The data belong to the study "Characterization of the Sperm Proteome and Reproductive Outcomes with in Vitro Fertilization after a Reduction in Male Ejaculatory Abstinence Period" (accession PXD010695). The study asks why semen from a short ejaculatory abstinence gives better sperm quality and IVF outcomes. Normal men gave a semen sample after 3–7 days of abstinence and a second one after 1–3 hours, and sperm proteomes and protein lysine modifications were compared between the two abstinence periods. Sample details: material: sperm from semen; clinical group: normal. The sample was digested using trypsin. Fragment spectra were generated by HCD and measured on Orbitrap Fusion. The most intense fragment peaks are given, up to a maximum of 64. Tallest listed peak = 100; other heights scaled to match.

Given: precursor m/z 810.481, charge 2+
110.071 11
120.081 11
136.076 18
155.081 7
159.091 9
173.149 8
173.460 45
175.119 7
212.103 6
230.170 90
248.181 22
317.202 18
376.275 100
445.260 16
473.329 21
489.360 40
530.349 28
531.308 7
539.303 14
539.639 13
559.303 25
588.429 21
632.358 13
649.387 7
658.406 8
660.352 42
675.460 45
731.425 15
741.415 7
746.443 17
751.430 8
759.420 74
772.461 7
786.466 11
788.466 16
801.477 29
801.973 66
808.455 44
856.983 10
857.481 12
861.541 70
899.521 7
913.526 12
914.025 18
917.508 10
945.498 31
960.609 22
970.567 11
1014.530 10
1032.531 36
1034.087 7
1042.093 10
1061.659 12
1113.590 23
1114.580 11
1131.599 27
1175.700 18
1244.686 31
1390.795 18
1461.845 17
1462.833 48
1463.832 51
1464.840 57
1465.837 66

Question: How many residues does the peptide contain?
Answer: Length: 10 residues.

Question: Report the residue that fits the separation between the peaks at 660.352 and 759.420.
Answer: A gap of 99.068 fits valine (V), residue mass 99.068.

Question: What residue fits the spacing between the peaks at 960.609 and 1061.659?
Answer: The spacing comes out at 101.050. That corresponds to threonine (T), residue mass 101.048.

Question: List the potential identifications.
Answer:
#1 [+229.1629]-SQNTVWSVIK[+229.1629]	confident, 99%

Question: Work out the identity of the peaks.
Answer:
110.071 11 ?
120.081 11 ?
136.076 18 ?
155.081 7 ?
159.091 9 immonium W
173.149 8 ?
173.460 45 ?
175.119 7 ?
212.103 6 ?
230.170 90 cleaved tag
248.181 22 ?
317.202 18 b1
376.275 100 y1
445.260 16 b2
473.329 21 ?
489.360 40 y2
530.349 28 ?
531.308 7 a3
539.303 14 ?
539.639 13 ?
559.303 25 b3
588.429 21 y3
632.358 13 a4
649.387 7 ?
658.406 8 ?
660.352 42 b4
675.460 45 y4
731.425 15 a5
741.415 7 b5-H2O
746.443 17 ?
751.430 8 ?
759.420 74 b5
772.461 7 ?
786.466 11 ?
788.466 16 ?
801.477 29 prec-H2O++
801.973 66 prec-NH3++
808.455 44 ?
856.983 10 ?
857.481 12 ?
861.541 70 y5
899.521 7 ?
913.526 12 ?
914.025 18 ?
917.508 10 a6
945.498 31 b6
960.609 22 y6
970.567 11 ?
1014.530 10 b7-H2O
1032.531 36 b7
1034.087 7 ?
1042.093 10 ?
1061.659 12 y7
1113.590 23 b8-H2O
1114.580 11 b8-NH3
1131.599 27 b8
1175.700 18 y8
1244.686 31 b9
1390.795 18 ?
1461.845 17 ?
1462.833 48 ?
1463.832 51 ?
1464.840 57 ?
1465.837 66 ?

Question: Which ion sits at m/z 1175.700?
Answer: m/z 1175.700, ion y8, the last 8 residues (NTVWSVIK), charge 1+.

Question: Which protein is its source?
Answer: Mitochondrial ornithine transporter 1 (SLC25A15, Q9Y619), residues 149 to 158.

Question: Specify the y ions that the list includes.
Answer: y1, y2, y3, y4, y5, y6, y7 and y8.